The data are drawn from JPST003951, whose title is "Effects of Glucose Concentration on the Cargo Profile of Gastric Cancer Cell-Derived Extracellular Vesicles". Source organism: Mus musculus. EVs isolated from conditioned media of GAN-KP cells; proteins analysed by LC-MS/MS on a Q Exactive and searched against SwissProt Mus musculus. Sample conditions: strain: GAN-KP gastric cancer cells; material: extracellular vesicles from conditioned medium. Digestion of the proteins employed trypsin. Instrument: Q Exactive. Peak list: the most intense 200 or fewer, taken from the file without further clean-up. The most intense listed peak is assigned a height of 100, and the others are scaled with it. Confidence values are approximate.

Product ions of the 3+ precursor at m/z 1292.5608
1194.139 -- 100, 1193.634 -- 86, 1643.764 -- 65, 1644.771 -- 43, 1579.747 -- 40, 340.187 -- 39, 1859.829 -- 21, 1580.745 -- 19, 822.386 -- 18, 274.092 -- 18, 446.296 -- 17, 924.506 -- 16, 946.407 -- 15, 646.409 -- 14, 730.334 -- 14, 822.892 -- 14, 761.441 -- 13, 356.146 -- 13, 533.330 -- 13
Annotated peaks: [(446.296, "y4"), (533.330, "y5"), (646.409, "y6"), (761.441, "y7"), (924.506, "y8"), (730.334, "y12^2"), (1643.764, "y14"), (822.386, "y14^2"), (1859.829, "y16"), (340.187, "int(EPL)"), (356.146, "int(PEE)"), (822.892, "y14^2 iso1"), (1644.771, "y14 iso1")]
Rank 1: WYTSYAC(cam)PEEPLEC(cam)MVTDPSMM(ox)EQYDLSSLVK [0.45]; alternatively WYTSYAC(cam)PEEPLEC(cam)MVTDPSM(ox)MEQYDLSSLVK [0.45]
The fragments leave the site open.
Protein match: Cation-independent mannose-6-phosphate receptor (Igf2r, Q07113)
Neutral mass: 3874.661 Da